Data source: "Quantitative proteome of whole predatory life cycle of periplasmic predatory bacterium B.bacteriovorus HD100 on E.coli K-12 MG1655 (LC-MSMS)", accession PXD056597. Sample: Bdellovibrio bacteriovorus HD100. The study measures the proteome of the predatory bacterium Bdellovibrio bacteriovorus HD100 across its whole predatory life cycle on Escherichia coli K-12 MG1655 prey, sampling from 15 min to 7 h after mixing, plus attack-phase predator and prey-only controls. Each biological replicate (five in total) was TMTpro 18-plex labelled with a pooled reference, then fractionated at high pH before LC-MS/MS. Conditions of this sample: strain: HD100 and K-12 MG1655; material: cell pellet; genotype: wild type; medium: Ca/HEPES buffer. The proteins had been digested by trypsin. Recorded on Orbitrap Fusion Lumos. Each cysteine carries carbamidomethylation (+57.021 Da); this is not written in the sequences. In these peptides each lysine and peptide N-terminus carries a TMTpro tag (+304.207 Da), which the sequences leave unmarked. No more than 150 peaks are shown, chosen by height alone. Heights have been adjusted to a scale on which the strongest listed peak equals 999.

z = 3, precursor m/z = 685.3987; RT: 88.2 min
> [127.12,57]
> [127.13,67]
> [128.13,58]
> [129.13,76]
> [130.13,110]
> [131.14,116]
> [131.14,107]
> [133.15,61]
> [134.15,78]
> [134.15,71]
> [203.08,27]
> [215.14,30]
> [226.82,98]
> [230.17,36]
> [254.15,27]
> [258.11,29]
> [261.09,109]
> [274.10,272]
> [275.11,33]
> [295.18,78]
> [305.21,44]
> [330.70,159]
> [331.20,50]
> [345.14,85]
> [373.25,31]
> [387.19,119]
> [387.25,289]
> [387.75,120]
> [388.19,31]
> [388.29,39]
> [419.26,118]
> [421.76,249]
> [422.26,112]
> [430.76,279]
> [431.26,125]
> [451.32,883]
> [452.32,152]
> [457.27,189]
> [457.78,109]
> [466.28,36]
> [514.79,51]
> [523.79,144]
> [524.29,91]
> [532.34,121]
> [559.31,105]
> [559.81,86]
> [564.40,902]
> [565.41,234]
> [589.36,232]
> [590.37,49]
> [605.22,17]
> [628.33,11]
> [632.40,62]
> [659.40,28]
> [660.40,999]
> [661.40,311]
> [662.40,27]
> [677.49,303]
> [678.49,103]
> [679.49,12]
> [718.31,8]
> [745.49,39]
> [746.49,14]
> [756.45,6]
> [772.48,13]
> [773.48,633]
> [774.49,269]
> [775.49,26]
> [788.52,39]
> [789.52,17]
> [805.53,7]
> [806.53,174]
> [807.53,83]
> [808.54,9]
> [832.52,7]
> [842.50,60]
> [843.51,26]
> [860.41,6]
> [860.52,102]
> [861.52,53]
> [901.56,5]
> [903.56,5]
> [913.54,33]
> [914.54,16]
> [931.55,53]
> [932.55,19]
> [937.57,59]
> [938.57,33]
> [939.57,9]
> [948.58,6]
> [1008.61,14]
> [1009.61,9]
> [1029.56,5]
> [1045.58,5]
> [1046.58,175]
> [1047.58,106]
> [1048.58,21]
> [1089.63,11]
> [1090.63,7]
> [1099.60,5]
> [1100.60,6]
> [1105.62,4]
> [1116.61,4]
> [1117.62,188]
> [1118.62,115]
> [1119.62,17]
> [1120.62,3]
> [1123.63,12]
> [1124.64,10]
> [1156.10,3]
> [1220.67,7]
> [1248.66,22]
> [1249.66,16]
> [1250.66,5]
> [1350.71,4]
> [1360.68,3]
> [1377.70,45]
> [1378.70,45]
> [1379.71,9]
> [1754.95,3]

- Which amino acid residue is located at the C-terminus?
  The residue is lysine (K).

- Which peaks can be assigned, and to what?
  tag reporter 127.12, tag reporter 127.13, tag reporter 128.13, tag reporter 129.13, tag reporter 130.13, tag reporter 131.14, tag reporter 131.14, tag reporter 133.15, tag reporter 134.15, tag reporter 134.15, AM internal 203.08, ADA internal 258.11, ME internal 261.09, SAD internal 274.10, SAD internal+i 275.11, cleaved tag 305.21, SADA internal 345.14, ISAD internal 387.19, ISAD internal+i 388.19, b1 419.26, y1 451.32, y1+i 452.32, b2 532.34, y2 564.40, y2+i 565.41, b3 589.36, b3+i 590.37, a4 632.40, b4 660.40, b4+i 661.40, b4+2i 662.40, y3 677.49, y3+i 678.49, y3+2i 679.49, a5 745.49, a5+i 746.49, b5-NH3 756.45, b5 773.48, b5+i 774.49, b5+2i 775.49, y4-H2O 788.52, y4-H2O+i 789.52, y4 806.53, y4+i 807.53, y4+2i 808.54, a6 832.52, b6-H2O 842.50, b6-H2O+i 843.51, b6 860.52, b6+i 861.52, a7 903.56, b7-H2O 913.54, b7-H2O+i 914.54, b7 931.55, b7+i 932.55, y5 937.57, y5+i 938.57, y5+2i 939.57, y6 1008.61, y6+i 1009.61, b8-NH3 1029.56, b8 1046.58, b8+i 1047.58, b8+2i 1048.58, a9 1089.63, a9+i 1090.63, b9-H2O 1099.60, b9-H2O+i 1100.60, y7-H2O 1105.62, b9 1117.62, b9+i 1118.62, b9+2i 1119.62, b9+3i 1120.62, y7 1123.63, y7+i 1124.64, a10 1220.67, b10 1248.66, b10+i 1249.66, b10+2i 1250.66, b11-NH3 1360.68, b11 1377.70, b11+i 1378.70, b11+2i 1379.71

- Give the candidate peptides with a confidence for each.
  NIGAISADAMEILK
P(correct): 99%

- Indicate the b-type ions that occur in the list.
  b1, b2, b3, b4, b5, b6, b7, b8, b9, b10 and b11.

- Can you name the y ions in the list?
  y1, y2, y3, y4, y5, y6 and y7.